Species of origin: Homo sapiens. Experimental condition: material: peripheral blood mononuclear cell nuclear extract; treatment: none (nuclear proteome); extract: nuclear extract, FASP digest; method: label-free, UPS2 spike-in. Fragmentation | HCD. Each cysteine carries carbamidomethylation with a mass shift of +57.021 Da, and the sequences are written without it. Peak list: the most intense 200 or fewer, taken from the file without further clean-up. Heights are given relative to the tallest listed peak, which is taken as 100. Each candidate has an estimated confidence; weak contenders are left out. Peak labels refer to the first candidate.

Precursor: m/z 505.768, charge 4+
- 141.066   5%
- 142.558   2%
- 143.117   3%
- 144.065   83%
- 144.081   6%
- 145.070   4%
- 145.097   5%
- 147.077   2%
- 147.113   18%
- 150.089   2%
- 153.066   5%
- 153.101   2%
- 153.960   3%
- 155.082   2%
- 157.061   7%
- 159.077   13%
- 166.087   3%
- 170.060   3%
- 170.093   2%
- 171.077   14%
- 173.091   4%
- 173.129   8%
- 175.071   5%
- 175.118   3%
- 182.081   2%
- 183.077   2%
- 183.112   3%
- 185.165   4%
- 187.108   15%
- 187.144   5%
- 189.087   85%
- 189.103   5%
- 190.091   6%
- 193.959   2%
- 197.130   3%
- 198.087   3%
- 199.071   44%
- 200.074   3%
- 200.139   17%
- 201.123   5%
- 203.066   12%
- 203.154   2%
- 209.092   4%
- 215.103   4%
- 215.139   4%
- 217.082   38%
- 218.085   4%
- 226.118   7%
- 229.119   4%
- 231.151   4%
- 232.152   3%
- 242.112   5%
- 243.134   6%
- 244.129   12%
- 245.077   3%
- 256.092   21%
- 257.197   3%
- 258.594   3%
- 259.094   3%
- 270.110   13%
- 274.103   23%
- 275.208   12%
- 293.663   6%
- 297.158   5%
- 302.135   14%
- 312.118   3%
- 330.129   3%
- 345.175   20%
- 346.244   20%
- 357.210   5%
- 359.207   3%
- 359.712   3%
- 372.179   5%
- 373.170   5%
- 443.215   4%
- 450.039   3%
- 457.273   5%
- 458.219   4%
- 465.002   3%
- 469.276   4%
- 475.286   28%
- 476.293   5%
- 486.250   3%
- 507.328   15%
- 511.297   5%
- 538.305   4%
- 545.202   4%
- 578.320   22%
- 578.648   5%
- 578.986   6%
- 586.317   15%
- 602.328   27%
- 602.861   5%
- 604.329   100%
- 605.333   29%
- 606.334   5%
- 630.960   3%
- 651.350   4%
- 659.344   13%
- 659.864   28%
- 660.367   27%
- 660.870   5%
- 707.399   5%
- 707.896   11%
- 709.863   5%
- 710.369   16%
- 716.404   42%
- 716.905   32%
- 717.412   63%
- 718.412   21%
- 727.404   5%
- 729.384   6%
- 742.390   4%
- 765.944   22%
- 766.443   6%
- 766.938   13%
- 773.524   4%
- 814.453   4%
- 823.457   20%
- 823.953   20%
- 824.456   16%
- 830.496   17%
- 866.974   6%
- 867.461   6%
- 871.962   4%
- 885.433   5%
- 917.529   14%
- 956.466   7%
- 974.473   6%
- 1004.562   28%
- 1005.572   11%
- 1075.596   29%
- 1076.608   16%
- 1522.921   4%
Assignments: 141.066: internal AS-H2O, 145.097: internal TA-CO, 147.077: internal SS-CO, 147.113: y1+, 155.082: internal TA-H2O, 157.061: internal SS-H2O, 159.077: internal AS, 173.091: internal TA, 173.129: internal SL-CO, 175.071: internal SS, 183.112: internal SL-H2O, 187.108: internal DV-CO, 189.087: a2+, 190.091: a2+ 13C, 199.071: b2-H2O+, 200.074: b2-H2O+ 13C, 200.139: internal KA, 201.123: internal SL, 203.066: internal SD, 215.103: internal DV, 215.139: internal IE-CO, 217.082: b2+, 218.085: b2+ 13C, 229.119: internal LD, 243.134: internal IE, 244.129: internal DK, 256.092: internal ASD-H2O, 257.197: y2-H2O+, 259.094: internal EE, 270.110: b3-H2O+, 274.103: internal ASD, 275.208: y2+, 293.663: y5-H2O++, 302.135: internal SDV, 312.118: internal EEA-H2O, 330.129: internal EEA, 346.244: y3+, 359.207: y6++, 372.179: internal IEE, 373.170: internal ASDV, 443.215: internal DVLD, 457.273: y4-H2O+, 475.286: y4+, 476.293: y4+ 13C, 538.305: y10++, 578.320: y16+++, 586.317: y5-H2O+, 604.329: y5+, 605.333: y5+ 13C, 606.334: y5+ 13C2, 651.350: y12-NH3++, 659.864: y12++, 660.367: y12++ 13C, 660.870: y12++ 13C2, 707.399: y13-H2O++, 707.896: y13-NH3++, 716.404: y13++, 716.905: y13++ 13C, 717.412: y6+, 718.412: y6+ 13C, 765.944: y14++, 766.443: y14++ 13C, 814.453: y15-H2O++, 823.457: y15++, 823.953: y15++ 13C, 824.456: y15++ 13C2, 830.496: y7+, 866.974: y16++, 917.529: y8+, 1004.562: y9+, 1005.572: y9+ 13C, 1075.596: y10+, 1076.608: y10+ 13C
Putative peptide: DTASDVLDKASSLIEEAKK
Confidence: 99%
Modifications: none; Elemental formula: C85H146N22O34; Bond coverage: 16 of 18; Protein's organism: Homo sapiens; Precursor neutral mass: 2019.043 Da; Stretches of unproven order: D1-T2, D8-K9